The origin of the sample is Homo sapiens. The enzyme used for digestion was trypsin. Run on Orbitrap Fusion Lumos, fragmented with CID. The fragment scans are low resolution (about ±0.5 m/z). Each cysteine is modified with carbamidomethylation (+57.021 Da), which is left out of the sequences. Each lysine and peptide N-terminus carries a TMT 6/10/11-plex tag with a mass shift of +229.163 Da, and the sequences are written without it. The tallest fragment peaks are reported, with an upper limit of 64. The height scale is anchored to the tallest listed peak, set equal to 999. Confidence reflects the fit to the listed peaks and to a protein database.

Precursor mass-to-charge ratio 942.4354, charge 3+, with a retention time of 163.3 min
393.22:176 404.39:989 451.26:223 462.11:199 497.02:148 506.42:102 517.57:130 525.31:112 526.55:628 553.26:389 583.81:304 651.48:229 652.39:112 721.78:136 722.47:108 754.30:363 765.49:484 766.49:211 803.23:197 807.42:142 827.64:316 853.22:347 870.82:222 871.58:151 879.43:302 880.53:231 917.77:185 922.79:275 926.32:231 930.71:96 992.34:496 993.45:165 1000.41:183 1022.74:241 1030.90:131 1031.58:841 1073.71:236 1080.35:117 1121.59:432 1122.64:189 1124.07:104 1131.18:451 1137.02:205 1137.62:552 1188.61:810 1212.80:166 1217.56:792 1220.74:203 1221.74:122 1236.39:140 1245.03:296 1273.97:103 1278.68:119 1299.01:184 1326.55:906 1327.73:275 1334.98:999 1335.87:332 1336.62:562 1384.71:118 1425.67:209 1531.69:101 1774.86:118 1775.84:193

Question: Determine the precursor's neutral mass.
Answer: Evaluating 3 × (m/z − 1.00728) gives 2824.284 Da.

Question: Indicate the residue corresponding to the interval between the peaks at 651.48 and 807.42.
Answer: Gap: 155.94 | Match: arginine (R) | Residue mass: 156.10

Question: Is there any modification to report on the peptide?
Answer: No modifications to list.

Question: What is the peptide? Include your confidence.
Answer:
1) YCPDNLEVYFEDEDRAELYR: 99%

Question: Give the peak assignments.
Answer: y6²⁺ = 404.39, b19²⁺ = 1326.55, y8²⁺ = 526.55, b6 = 992.34, b4 = 765.49, b7 = 1121.59, b2 = 553.26, y13²⁺ = 853.22, y9²⁺ = 583.81, b5 = 879.43, b18²⁺ = 1245.03, y5 = 651.48, y3 = 451.26, b4 13C = 766.49, y11-NH3 = 1425.67, y18²⁺ = 1137.02, b8 = 1220.74, y7²⁺ = 462.11, y12²⁺ = 803.23, b7 13C = 1122.64, y14²⁺ = 917.77, b1 = 393.22, b6 13C = 993.45, b6²⁺ = 497.02, y6 = 807.42, y11²⁺ = 721.78, y16²⁺ = 1030.90, b8 13C = 1221.74, b12 = 1774.86, y5 13C = 652.39, a2 = 525.31

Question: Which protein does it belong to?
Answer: Tetratricopeptide repeat protein 4 (TTC4, O95801), residues 320 to 339.

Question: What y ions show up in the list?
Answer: y3, y5, y6, y7, y8, y9, y11, y12, y13, y14, y16 and y18.

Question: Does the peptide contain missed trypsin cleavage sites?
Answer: The enzyme failed to cut after R15, giving a count of 1.

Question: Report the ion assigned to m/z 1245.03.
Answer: The peak at m/z 1245.03 is assigned to b18²⁺, which represents the first 18 residues (YCPDNLEVYFEDEDRAEL), charge 2+.